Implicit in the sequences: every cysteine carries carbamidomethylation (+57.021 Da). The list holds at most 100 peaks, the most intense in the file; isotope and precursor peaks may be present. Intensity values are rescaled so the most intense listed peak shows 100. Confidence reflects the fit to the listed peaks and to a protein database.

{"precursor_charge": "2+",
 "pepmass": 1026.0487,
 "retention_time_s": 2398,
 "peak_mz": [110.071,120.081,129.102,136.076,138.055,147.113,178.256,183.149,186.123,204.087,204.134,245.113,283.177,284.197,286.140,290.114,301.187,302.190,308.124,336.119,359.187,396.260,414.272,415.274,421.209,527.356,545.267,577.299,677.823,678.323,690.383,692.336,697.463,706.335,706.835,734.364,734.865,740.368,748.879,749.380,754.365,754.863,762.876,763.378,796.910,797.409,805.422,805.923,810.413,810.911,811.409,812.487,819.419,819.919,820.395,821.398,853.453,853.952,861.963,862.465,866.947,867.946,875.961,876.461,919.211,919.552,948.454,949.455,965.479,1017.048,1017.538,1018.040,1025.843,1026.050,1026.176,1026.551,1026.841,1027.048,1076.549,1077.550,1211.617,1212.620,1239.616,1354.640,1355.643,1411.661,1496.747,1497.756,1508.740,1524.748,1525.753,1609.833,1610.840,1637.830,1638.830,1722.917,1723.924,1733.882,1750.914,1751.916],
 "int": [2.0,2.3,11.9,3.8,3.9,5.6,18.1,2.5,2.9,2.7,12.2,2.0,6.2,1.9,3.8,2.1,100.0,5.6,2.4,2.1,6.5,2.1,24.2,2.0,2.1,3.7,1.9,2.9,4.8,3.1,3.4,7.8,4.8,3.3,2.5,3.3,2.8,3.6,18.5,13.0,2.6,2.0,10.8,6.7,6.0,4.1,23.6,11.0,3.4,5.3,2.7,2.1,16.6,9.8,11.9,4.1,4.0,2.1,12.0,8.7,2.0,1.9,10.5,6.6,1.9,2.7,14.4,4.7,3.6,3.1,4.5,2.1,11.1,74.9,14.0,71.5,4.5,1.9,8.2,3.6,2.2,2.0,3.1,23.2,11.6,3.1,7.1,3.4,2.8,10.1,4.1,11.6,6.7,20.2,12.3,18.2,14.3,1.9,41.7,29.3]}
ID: AMRWFQQKYDGIILPGK
Probability: 0.99
Modifications: none; Molecular formula: C96H147N25O23S; Theoretical neutral mass: 2050.0822 Da; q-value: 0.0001; Protein's organism: Homo sapiens
Peak assignments: 147.113 y1, 204.134 y2, 301.187 y3, 414.272 y4, 527.356 y5, 697.463 y7, 812.487 y8, 359.187 b3, 545.267 b4, 692.336 b5, 820.395 b6, 948.454 b7, 1076.549 b8, 1239.616 b9, 1354.640 b10, 677.823 b10++, 1411.661 b11, 706.335 b11++, 1524.748 b12, 762.876 b12++, 1637.830 b13, 819.419 b13++, 1750.914 b14, 875.961 b14++, 129.102 y1-H2O, 186.123 y2-H2O, 283.177 y3-H2O, 396.260 y4-H2O, 754.365 b12-NH3++, 810.413 b13-H2O++, 810.911 b13-NH3++, 1733.882 b14-NH3, 1211.617 a9, 1496.747 a12, 1609.833 a13, 1722.917 a14, 1017.048 parent-H2O++, 1017.538 parent-NH3++, 1026.050 parent++, 284.197 int(GII), 286.140 int(DGI), 336.119 int(YDG), 120.081 imm. F, 136.076 imm. Y, 302.190 y3 13C, 415.274 y4 13C, 678.323 b10++ 13C, 706.835 b11++ 13C, 754.863 b12-NH3++ 13C, 763.378 b12++ 13C, 811.409 b13-NH3++ 13C, 819.919 b13++ 13C, 821.398 b6 13C, 876.461 b14++ 13C, 949.455 b7 13C, 1018.040 parent-NH3++ 13C, 1026.551 parent++ 13C, 1027.048 parent++ 13C2, 1077.550 b8 13C, 1212.620 a9 13C, 1355.643 b10 13C, 1497.756 a12 13C, 1525.753 b12 13C, 1610.840 a13 13C, 1638.830 b13 13C, 1723.924 a14 13C, 1751.916 b14 13C

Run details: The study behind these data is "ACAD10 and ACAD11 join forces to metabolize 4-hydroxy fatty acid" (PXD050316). The sample was obtained from Homo sapiens. Conditions of this sample: material: cell lysate affinity pull-down; extract: anti-HA pull-down. The peptides come from proteins digested with Glu-C. Spectra were acquired by HCD fragmentation; the instrument was Orbitrap Fusion Lumos.